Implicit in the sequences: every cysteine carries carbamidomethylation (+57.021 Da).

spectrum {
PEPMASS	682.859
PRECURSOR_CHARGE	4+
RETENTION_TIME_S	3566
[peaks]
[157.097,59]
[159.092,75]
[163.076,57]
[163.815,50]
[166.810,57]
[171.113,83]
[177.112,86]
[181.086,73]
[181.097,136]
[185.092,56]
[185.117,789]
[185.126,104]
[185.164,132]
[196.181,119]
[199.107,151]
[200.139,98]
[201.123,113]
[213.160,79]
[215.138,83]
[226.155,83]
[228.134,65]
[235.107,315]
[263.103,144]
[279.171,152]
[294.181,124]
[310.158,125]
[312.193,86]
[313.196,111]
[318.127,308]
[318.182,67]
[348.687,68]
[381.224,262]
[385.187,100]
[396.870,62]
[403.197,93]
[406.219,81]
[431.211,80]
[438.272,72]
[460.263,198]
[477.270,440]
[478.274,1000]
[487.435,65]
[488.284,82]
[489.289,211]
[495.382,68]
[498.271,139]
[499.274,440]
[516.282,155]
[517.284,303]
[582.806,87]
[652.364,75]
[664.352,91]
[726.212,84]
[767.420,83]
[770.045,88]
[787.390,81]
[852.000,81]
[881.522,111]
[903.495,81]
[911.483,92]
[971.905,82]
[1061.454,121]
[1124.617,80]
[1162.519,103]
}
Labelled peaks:
y3 +PHK: 381.224
y6 +FCV: 787.390
y8 +NC: 1061.454
y9 +T: 1162.519
b2 +VI: 213.160
a2: 185.164
Top hit: VIGTLLGSVDKGVVEVTNCFCVPHK
Assignment confidence: low
Precursor neutral mass: 2727.407 Da

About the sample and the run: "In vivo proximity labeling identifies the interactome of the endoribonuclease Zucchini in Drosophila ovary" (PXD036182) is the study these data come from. The analysed material came from Drosophila melanogaster. The digestion used trypsin. Data were collected with HCD fragmentation on Orbitrap Eclipse.